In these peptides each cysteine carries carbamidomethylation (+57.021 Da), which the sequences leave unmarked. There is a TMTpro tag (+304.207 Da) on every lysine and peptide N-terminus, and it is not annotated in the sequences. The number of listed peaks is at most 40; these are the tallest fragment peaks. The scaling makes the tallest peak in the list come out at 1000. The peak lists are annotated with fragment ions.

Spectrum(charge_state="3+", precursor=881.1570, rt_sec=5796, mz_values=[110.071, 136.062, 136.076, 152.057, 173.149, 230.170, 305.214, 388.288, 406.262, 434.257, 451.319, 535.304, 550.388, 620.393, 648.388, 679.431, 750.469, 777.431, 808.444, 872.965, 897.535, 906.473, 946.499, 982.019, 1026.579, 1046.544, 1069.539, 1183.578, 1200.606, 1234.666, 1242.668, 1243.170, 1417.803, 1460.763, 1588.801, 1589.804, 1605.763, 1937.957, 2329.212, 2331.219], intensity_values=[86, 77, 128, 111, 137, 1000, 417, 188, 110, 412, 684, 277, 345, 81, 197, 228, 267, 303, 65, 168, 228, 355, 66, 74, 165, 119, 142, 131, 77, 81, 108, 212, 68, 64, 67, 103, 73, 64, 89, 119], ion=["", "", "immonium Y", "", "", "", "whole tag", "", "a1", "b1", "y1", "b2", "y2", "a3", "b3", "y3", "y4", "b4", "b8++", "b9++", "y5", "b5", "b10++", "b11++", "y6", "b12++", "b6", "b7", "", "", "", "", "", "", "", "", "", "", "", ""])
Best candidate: ETLEEYNKEFAEVK (0.99)
PTMs: only the fixed ones
Chemical formula: C101[13C]21H192N20[15N]6O37
Calculated mass: 2640.4468 Da
Share of listed intensity explained: 65%
Bond coverage: 13 of 13
Measured neutral mass: 2640.449 Da

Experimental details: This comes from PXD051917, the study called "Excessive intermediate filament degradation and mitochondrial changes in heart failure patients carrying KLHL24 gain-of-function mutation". Sample source (organism): Homo sapiens. The proteins had been digested by trypsin. Mass spectrometer: Orbitrap Exploris 480. Fragmentation method: HCD.